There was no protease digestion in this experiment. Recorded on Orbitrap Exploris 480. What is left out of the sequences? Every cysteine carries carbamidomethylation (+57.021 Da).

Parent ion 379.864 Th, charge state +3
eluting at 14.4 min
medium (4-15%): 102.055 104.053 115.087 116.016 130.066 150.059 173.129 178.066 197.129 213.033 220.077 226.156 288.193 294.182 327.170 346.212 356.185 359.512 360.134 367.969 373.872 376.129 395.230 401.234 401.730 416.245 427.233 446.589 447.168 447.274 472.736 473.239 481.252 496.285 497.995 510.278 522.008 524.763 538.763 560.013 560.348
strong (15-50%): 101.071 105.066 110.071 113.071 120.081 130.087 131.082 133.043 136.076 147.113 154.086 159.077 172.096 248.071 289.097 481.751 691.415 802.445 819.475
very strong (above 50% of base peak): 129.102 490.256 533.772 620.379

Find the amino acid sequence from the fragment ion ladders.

The precursor has m/z 379.864 and charge 3+, which gives a neutral mass of 1136.570 Da.

y ions read from the C-terminal end; the starting point is water plus a proton (19.018):
y1 147.113: +128.095 = K
y2 294.182: +147.069 = F
y3 395.230: +101.048 = T
y5 620.379: +225.149 = a gap that could be K + P
y6 691.415: +71.036 = A
y7 819.475: +128.060 = Q
Delta mass, final y ion to intact peptide (MH+): 318.10 = a gap (residues unknown)

b series, read from the N-terminus, beginning at a proton (1.007):
b2 159.077: +158.070 = a gap that could be A + S, or G + T
b4 447.168: +288.091 = a gap that could be C(+57.02) + Q

The complement of y 819.475 lies 160.03 from b 159.077: C(+57.02)

These steps get as far as [158.070]CQA[225.149]TFK, leaving the gaps open.

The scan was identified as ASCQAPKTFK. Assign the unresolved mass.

158.070 Da is AS, whose residues add up to 158.069.
225.149 Da is PK, whose residues add up to 225.148.
The whole peptide comes to 1136.565 Da, against 1136.570 measured.

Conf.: confident, 99%
Peak identities: {"immonium Q": 101.07, "immonium F": 120.08, "y1-18": 129.10, "y1-17": 130.09, "a2": 131.08, "immonium C(cam)": 133.04, "y1": 147.11, "b2": 159.08, "int. SC-28": 220.08, "int. PK": 226.16, "int. SC": 248.07, "int. CQ": 289.10, "y2": 294.18, "y8^3": 327.17, "y6^2": 346.21, "y9^3": 356.19, "int. CQA": 360.13, "int. SCQ": 376.13, "y3": 395.23, "y7-18^2": 401.23, "y7-17^2": 401.73, "b4": 447.17, "y8-18^2": 481.25, "y8^2": 490.26, "y9-18^2": 524.76, "y9^2": 533.77, "y5": 620.38, "y6": 691.42, "y7-17": 802.45, "y7": 819.48}